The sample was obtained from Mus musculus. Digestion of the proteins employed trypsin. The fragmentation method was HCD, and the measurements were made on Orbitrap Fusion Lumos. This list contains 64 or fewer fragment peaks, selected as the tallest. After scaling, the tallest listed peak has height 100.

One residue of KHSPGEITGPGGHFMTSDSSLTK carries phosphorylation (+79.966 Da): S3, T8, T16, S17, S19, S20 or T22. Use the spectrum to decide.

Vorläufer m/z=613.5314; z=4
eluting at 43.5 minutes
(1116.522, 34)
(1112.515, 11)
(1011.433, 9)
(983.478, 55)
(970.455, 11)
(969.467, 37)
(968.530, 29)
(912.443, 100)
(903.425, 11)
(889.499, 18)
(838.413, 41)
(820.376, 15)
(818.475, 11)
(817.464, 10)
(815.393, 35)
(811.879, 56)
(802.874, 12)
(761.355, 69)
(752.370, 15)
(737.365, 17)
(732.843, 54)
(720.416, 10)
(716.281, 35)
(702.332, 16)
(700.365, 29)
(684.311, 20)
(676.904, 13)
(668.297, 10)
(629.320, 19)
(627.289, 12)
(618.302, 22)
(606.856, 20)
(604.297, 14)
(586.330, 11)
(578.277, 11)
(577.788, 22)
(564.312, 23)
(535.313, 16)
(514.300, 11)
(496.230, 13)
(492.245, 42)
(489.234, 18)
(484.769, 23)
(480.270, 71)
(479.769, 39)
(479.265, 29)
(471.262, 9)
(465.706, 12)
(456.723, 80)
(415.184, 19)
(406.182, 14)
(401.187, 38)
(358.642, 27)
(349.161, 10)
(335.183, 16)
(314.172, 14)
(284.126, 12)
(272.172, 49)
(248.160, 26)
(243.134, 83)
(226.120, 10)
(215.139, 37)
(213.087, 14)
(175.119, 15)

The evidence from b6++ at 358.642, b6 at 716.281 and y16++ at 811.879 fits S3 and not T8. For y14++ at 732.843, y15++ at 761.355 and y16++ at 811.879, S3 gives a match and placement on T16 gives none. ion(s): y14++ at 732.843, y15++ at 761.355 and y16++ at 811.879 | fits: S3 | does not fit: S17. S3 bears the modification, and the peptide is KHS[Phospho]PGEITGPGGHFMTSDSSLTK.

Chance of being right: 99%
Peak identities:
mz,ion
248.160,y2
535.313,y5
737.365,y7
838.413,y8
969.467,y9
1116.522,y10
627.289,y11++
684.311,y13++
732.843,y14++
761.355,y15++
811.879,y16++
716.281,b6
358.642,b6++
415.184,b7++
465.706,b8++
668.297,b13++
802.874,y16-H2O++
335.183,b3-H3PO4
618.302,b6-H3PO4
406.182,b7-H2O++
284.126,PGE internal
349.161,PGGH internal
496.230,PGGHF internal